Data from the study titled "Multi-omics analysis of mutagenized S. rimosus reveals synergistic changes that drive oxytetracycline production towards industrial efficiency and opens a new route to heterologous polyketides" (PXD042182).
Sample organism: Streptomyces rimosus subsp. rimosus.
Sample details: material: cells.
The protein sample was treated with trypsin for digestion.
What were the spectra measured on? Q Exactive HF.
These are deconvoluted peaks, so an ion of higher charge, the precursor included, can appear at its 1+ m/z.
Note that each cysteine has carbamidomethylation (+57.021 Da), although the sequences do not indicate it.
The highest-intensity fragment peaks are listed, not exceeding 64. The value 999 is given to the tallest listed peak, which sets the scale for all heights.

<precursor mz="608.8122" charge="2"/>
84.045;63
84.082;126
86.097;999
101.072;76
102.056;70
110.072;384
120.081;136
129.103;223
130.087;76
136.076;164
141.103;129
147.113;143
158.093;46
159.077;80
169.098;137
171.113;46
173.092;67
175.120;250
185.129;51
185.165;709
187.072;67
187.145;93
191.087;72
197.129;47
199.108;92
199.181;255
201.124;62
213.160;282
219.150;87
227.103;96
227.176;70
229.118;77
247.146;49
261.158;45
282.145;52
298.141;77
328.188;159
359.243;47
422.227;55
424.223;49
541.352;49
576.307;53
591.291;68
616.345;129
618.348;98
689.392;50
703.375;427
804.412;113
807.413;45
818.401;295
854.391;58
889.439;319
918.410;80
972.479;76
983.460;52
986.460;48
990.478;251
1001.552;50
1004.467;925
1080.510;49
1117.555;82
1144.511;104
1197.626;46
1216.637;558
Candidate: VLDADSGAELAR
Confidence: confident
Modified residues: none
Calculated monoisotopic mass: 1215.6095 Da
Cleavages seen: 8 of 11
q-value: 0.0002
Protein match: General stress protein 16U (yceD13, A0ABY3ZC55)
Measured neutral mass: 1215.610 Da
Order taken from the database: G7-E9, L10-A11
Fragment annotation: 86.10 = imm L/I | 1004.47 = y10 | 185.17 = a2 | 703.38 = y7 | 889.44 = y9 | 818.40 = y8 | 213.16 = b2 | 175.12 = y1 | 328.19 = b3 | 616.35 = y6 | 1117.56 = y11 | 159.08 = DA-CO internal | 229.12 = LD internal | 102.06 = imm E | 187.07 = DA internal | 84.05 = imm E-H2O | 201.12 = LD-CO internal | 185.13 = LA internal | 986.46 = y10-H2O | 359.24 = y3 | 158.09 = y1-NH3